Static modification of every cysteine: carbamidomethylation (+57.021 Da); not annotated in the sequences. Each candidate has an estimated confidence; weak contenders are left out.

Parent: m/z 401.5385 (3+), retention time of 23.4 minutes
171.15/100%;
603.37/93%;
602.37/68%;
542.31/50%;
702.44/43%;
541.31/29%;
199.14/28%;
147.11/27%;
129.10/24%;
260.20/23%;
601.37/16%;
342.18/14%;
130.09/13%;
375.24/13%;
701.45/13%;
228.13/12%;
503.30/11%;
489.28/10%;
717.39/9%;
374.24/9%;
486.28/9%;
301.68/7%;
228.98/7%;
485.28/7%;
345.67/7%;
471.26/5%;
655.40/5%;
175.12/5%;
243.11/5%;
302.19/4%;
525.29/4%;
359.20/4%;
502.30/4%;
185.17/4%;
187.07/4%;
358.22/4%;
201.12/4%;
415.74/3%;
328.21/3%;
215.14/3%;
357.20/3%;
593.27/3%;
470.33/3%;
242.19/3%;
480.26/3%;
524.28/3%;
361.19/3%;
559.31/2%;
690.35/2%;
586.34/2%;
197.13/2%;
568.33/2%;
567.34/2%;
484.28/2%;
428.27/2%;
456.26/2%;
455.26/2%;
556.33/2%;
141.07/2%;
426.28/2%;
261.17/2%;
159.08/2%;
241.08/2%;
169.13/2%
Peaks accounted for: 147.11 -> y1, 489.28 -> y4, 602.37 -> y5, 301.68 -> y5(2+), 717.39 -> y6, 359.20 -> y6(2+), 415.74 -> y7(2+), 480.26 -> y8(2+), 129.10 -> y1-H2O, 130.09 -> y1-NH3, 471.26 -> y8-H2O(2+)
Peptide call: GGEEIDLGERK (almost certain)
Molecular formula: C49H83N15O20
Theoretical neutral mass: 1201.5939 Da
Precursor error: -0.2 ppm
Cleavages seen: 6 of 10
Observed mass: 1201.594 Da
Order not fixed by the main ion series: G1-E3, G8-R10

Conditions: Enzymatic digestion was performed using trypsin. Fragmentation was carried out by HCD, with Orbitrap Exploris 480 as the instrument.